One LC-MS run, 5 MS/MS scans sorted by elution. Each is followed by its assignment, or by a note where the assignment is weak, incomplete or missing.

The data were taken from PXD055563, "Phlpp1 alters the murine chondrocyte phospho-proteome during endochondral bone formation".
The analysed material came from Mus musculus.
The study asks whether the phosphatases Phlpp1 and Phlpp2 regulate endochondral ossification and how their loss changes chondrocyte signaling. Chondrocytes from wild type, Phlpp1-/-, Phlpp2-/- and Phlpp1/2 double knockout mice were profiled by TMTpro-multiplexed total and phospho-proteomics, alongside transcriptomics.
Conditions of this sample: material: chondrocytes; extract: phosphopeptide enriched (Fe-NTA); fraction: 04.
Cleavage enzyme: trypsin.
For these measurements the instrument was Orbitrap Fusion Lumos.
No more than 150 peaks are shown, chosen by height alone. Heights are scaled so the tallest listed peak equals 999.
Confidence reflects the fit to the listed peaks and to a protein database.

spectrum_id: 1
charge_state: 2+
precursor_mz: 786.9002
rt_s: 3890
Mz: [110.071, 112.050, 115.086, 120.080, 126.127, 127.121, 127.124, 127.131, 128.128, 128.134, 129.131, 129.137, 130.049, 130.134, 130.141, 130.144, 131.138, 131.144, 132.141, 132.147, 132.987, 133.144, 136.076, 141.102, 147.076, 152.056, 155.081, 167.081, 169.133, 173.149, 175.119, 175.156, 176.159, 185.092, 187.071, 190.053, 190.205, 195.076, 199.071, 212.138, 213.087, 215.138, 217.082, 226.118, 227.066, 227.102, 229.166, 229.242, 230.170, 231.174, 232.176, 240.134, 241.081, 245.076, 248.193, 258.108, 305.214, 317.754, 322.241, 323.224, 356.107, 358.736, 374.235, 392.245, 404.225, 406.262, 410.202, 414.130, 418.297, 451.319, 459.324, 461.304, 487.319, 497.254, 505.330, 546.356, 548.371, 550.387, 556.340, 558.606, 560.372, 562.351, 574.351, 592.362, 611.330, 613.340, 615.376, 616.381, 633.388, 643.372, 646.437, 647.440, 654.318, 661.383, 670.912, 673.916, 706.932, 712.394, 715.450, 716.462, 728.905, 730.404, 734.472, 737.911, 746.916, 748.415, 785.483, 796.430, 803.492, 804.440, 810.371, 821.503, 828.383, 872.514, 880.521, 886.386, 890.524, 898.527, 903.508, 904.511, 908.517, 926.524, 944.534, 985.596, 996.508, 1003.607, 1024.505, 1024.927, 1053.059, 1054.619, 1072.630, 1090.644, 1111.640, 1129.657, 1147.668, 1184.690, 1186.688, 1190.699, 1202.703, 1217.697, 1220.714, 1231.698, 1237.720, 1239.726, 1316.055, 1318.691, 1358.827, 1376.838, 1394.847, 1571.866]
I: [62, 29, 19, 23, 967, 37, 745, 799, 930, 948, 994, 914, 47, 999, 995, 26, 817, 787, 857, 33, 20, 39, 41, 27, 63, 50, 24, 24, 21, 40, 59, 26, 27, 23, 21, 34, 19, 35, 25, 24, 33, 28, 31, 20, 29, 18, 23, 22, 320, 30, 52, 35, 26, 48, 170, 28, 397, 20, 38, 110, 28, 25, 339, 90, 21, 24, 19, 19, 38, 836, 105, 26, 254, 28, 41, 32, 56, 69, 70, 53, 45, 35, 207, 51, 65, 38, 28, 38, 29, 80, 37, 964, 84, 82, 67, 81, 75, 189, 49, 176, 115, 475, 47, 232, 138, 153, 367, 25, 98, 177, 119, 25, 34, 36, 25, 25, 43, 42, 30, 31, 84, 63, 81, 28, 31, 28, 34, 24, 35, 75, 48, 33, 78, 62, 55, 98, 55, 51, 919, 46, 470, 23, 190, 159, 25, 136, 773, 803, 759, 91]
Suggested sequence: (+304.21)-S(+79.97)LSSS(+79.97)PVK(+304.21) (prob. 0.85); else (+304.21)-S(+79.97)LSS(+79.97)SPVK(+304.21) (prob. 0.05)
Elemental formula: C50[13C]14H113N11[15N]4O25P2; Explained intensity: 57%; Taxon: Mus musculus; Precursor neutral mass: 1571.786 Da; Stretches of unproven order: S1-S5
Fragment annotation for the leading candidate:
126.127	reporter ion
127.121	reporter ion
127.124	reporter ion
127.131	reporter ion
128.128	reporter ion
128.134	reporter ion
129.131	reporter ion
129.137	reporter ion
130.134	reporter ion
130.141	reporter ion
130.144	reporter ion
131.138	reporter ion
131.144	reporter ion
132.141	reporter ion
132.147	reporter ion
133.144	reporter ion
305.214	cleaved tag
358.736	y4-H3PO4++
451.319	y1
487.319	b2-H3PO4
550.387	y2
574.351	b3-H3PO4
647.440	y3
654.318	b3-H2O
661.383	b4-H3PO4
716.462	y4-H3PO4
737.911	parent-H3PO4++
796.430	y4-H2O
803.492	y5-H3PO4
828.383	b5-H3PO4
890.524	y6-H3PO4
1003.607	y7-H3PO4
1024.505	b7-H3PO4

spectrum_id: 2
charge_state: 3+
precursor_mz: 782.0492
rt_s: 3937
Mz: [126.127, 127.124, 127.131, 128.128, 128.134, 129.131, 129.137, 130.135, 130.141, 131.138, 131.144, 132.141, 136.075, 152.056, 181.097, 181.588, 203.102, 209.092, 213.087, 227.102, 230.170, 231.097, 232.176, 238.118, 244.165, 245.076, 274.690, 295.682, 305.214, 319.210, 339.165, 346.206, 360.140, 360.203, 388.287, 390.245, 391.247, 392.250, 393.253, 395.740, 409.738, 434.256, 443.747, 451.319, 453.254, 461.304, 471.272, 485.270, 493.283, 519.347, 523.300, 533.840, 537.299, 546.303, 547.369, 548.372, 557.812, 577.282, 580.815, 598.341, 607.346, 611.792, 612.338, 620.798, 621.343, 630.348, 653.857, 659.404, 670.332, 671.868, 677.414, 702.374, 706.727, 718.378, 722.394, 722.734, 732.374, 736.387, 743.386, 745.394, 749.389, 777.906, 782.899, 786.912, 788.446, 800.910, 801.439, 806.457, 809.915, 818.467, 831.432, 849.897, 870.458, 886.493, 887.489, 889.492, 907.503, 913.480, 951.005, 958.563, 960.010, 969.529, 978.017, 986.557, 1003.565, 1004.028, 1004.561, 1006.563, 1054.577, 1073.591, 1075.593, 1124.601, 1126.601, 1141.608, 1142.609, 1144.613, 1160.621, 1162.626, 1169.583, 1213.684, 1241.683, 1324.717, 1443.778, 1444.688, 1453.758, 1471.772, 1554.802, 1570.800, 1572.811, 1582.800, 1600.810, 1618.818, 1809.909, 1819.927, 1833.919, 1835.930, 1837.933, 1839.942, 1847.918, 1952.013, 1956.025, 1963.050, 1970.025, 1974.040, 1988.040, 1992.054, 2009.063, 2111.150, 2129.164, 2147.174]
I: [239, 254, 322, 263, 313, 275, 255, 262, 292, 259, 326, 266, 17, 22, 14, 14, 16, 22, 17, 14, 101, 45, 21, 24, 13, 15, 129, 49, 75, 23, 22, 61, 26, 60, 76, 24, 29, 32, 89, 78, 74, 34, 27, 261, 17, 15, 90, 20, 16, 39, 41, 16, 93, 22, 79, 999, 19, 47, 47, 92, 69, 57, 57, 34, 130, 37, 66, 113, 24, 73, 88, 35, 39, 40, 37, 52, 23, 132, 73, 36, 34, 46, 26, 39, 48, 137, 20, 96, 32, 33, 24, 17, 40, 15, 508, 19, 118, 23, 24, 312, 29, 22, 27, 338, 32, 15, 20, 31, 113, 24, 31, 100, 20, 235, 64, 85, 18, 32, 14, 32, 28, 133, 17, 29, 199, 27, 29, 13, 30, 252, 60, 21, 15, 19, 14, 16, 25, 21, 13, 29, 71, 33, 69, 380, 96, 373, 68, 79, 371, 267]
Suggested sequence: (+304.21)-EREVS(+79.97)VSS(+79.97)VTEEPK(+304.21) (prob. 0.85); else (+304.21)-EREVSVS(+79.97)S(+79.97)VTEEPK(+304.21) (prob. 0.05)
Elemental formula: C81[13C]14H162N20[15N]4O39P2; Explained intensity: 51%; Taxon: Mus musculus; Precursor neutral mass: 2343.126 Da; Stretches of unproven order: S5-S8
Fragment annotation for the leading candidate:
126.127	reporter ion
127.124	reporter ion
127.131	reporter ion
128.128	reporter ion
128.134	reporter ion
129.131	reporter ion
129.137	reporter ion
130.135	reporter ion
130.141	reporter ion
131.138	reporter ion
131.144	reporter ion
132.141	reporter ion
274.690	y2++
295.682	b2++
305.214	cleaved tag
360.140	internal TEE
360.203	b3++
409.738	b4++
434.256	b1
451.319	y1
537.299	b7-H3PO4++
548.372	y2
577.282	b7-H2O++
620.798	b8-H3PO4++
659.404	y3-H2O
670.332	b9-H3PO4++
677.414	y3
702.374	b3-NH3
749.389	parent-H3PO4+++
788.446	y4-H2O
801.439	b4-NH3
806.457	y4
818.467	b4
849.897	b12-H3PO4++
887.489	b5-H3PO4
889.492	y5-H2O
907.503	y5
986.557	b6-H3PO4
1006.563	y6
1073.591	b7-H3PO4
1075.593	y7-H3PO4
1162.626	y8-H3PO4

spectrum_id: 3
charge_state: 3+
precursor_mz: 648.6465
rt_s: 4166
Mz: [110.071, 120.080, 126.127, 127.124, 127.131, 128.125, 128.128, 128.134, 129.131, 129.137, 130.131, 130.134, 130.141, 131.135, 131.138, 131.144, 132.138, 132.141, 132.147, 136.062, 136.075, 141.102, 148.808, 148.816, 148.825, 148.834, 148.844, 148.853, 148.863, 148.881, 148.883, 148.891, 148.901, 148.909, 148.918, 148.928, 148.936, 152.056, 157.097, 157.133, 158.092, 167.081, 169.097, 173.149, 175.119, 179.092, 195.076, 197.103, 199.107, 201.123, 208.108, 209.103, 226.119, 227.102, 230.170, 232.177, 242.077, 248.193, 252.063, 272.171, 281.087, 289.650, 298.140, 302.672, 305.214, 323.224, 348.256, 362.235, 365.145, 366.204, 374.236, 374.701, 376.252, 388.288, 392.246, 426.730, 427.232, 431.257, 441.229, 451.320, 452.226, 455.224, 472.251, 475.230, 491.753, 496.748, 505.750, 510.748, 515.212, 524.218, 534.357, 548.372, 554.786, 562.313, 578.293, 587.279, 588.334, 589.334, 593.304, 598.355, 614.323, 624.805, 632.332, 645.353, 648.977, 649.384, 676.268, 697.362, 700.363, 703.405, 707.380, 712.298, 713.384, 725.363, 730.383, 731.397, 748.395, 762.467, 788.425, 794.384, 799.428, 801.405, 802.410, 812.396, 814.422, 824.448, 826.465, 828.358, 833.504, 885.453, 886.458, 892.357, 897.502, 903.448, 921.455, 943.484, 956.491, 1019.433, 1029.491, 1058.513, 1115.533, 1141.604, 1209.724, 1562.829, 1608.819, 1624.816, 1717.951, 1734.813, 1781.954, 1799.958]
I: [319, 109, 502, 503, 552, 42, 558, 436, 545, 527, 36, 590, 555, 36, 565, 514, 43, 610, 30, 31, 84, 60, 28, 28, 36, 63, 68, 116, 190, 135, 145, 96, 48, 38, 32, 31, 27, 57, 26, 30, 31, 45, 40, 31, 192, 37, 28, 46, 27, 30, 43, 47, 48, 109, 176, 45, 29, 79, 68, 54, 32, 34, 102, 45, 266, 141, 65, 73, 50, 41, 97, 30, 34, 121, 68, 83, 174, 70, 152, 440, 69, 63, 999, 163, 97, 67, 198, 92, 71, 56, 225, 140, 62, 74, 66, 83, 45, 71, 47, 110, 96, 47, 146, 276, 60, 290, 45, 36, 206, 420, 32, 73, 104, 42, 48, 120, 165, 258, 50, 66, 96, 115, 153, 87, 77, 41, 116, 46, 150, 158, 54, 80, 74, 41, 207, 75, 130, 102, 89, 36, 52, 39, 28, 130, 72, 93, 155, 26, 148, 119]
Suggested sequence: (+304.21)-S(+79.97)GM(+15.99)FSHALDM(+15.99)K(+304.21) (prob. 0.99)
Elemental formula: C68[13C]14H133N16[15N]4O27PS2; Explained intensity: 50%; Taxon: Mus musculus; Precursor neutral mass: 1942.918 Da; Stretches of unproven order: S1-M3, F4-H6
Fragment annotation:
110.071	Imm-H
120.080	Imm-F
126.127	reporter ion
127.124	reporter ion
127.131	reporter ion
128.125	reporter ion
128.128	reporter ion
128.134	reporter ion
129.131	reporter ion
129.137	reporter ion
130.131	reporter ion
130.134	reporter ion
130.141	reporter ion
131.135	reporter ion
131.138	reporter ion
131.144	reporter ion
132.138	reporter ion
132.141	reporter ion
132.147	reporter ion
305.214	cleaved tag
431.257	b2-H3PO4
451.320	y1
475.230	b6-H3PO4++
510.748	b7-H3PO4++
515.212	b6-H2O++
524.218	b6++
534.357	y2-CH4SO
578.293	b3-H3PO4
598.355	y2
624.805	b9-H3PO4++
649.384	y3-CH4SO
676.268	b3
713.384	y3
725.363	b4-H3PO4
762.467	y4-CH4SO
812.396	b5-H3PO4
826.465	y4
833.504	y5-CH4SO
892.357	b5-H2O
897.502	y5

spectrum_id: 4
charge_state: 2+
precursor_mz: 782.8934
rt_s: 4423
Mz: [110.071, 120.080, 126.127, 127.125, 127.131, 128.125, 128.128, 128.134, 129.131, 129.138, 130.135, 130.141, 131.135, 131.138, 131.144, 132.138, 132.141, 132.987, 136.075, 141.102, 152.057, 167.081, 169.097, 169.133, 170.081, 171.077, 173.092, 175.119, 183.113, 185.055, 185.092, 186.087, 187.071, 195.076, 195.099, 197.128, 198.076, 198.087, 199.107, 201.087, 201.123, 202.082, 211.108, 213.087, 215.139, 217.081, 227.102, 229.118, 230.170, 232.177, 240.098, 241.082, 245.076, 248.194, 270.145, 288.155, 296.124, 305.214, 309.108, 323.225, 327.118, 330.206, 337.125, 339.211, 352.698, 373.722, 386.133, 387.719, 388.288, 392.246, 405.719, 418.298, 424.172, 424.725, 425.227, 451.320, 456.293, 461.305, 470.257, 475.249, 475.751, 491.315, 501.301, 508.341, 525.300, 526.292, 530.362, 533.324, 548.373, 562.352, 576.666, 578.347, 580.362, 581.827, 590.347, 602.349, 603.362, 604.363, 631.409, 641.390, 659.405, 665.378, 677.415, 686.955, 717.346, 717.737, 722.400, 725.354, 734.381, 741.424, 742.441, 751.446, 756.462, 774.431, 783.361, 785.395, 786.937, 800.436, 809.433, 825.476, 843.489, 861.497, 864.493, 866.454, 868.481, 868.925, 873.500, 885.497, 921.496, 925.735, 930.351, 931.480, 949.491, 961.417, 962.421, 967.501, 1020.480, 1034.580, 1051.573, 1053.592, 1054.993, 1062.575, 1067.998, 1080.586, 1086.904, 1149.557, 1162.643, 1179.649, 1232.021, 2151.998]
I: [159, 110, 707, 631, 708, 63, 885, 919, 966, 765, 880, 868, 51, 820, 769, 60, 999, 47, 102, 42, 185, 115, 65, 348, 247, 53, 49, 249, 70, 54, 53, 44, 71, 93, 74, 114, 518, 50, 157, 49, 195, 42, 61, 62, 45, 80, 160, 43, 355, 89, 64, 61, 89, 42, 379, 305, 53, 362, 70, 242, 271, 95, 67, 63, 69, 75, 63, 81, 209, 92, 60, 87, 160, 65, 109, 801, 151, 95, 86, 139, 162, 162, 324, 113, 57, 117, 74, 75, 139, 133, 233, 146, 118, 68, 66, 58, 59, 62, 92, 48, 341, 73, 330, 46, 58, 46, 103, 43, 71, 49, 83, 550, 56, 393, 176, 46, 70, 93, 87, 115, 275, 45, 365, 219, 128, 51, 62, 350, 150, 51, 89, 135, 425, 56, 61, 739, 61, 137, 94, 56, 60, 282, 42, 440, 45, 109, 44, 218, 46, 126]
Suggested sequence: (+304.21)-SVSSGSGTLVST(+79.97)V (prob. 0.60); else (+304.21)-SVSSGSGTLVS(+79.97)TV (prob. 0.40)
Precursor neutral mass: 1563.772 Da
Fragment annotation for the leading candidate:
126.127	reporter ion
127.125	reporter ion
127.131	reporter ion
128.125	reporter ion
128.128	reporter ion
128.134	reporter ion
129.131	reporter ion
129.138	reporter ion
130.135	reporter ion
130.141	reporter ion
131.135	reporter ion
131.138	reporter ion
131.144	reporter ion
132.138	reporter ion
132.141	reporter ion
201.123	y2-H3PO4
202.082	internal GSG
288.155	y3-H3PO4
305.214	cleaved tag
386.133	y3
392.246	b1
491.315	b2
578.347	b3
665.378	b4
722.400	b5
809.433	b6
866.454	b7
949.491	b8-H2O
967.501	b8
1062.575	b9-H2O
1080.586	b9
1179.649	b10

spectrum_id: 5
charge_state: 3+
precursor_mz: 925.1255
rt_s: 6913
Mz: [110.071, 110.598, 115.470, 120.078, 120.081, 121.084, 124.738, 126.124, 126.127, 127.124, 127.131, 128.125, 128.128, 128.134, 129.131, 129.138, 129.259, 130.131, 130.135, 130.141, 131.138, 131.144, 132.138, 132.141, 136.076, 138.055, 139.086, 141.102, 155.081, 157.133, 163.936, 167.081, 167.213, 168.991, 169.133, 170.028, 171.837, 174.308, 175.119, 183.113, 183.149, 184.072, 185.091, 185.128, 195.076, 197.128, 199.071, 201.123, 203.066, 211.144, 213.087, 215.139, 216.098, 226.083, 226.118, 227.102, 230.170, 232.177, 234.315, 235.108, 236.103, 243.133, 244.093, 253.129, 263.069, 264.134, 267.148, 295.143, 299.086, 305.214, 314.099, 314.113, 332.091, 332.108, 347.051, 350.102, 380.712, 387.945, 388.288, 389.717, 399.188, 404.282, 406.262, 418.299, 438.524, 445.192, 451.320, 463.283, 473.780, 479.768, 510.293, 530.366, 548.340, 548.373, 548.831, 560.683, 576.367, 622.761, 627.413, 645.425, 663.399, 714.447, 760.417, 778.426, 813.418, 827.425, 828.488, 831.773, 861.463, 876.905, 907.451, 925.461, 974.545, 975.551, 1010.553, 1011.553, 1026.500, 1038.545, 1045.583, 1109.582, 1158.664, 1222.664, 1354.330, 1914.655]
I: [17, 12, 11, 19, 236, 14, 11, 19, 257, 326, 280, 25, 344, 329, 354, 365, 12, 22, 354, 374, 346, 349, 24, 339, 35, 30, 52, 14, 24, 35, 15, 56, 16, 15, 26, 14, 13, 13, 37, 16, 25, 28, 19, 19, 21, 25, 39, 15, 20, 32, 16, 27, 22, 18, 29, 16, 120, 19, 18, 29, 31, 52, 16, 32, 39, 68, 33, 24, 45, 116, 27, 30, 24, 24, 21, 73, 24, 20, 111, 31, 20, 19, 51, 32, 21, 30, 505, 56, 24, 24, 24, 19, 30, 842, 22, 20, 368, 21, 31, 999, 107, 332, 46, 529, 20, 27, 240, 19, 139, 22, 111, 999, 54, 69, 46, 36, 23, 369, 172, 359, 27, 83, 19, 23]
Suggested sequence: (+304.21)-TGLSDM(+15.99)LALESDFFNS(+79.97)PPK(+304.21) (prob. 0.99)
Elemental formula: C108[13C]14H192N23[15N]4O41PS; Explained intensity: 79%; Taxon: Mus musculus; Precursor neutral mass: 2772.355 Da; Stretches of unproven order: M6-L7, E10-S16
Fragment annotation:
120.081	Imm-F
121.084	Imm-F isotope
126.124	reporter ion
126.127	reporter ion
127.124	reporter ion
127.131	reporter ion
128.125	reporter ion
128.128	reporter ion
128.134	reporter ion
129.131	reporter ion
129.138	reporter ion
130.131	reporter ion
130.135	reporter ion
130.141	reporter ion
131.138	reporter ion
131.144	reporter ion
132.138	reporter ion
132.141	reporter ion
157.133	internal LA-CO
183.113	internal LS-H2O
185.128	internal LA
201.123	internal LS
203.066	internal SD
215.139	internal LE-CO
243.133	internal LE
263.069	internal DM(+15.99)
267.148	internal FF-CO
295.143	internal FF
305.214	cleaved tag
314.099	internal ESD-H2O
332.091	internal SDM(+15.99)-H2O
332.108	internal ESD
350.102	internal SDM(+15.99)
406.262	b1
445.192	internal LESD
451.320	y1
463.283	b2
530.366	y2-H2O
548.373	y2
576.367	b3
627.413	y3-H2O
645.425	y3
663.399	b4
714.447	y4-H3PO4
760.417	b5-H2O
778.426	b5
828.488	y5-H3PO4
861.463	b6-CH4SO
907.451	b6-H2O
974.545	b7-CH4SO
975.551	y6-H3PO4
1010.553	a7
1011.553	a7 isotope
1038.545	b7
1045.583	b8-CH4SO
1109.582	b8
1158.664	b9-CH4SO
1222.664	b9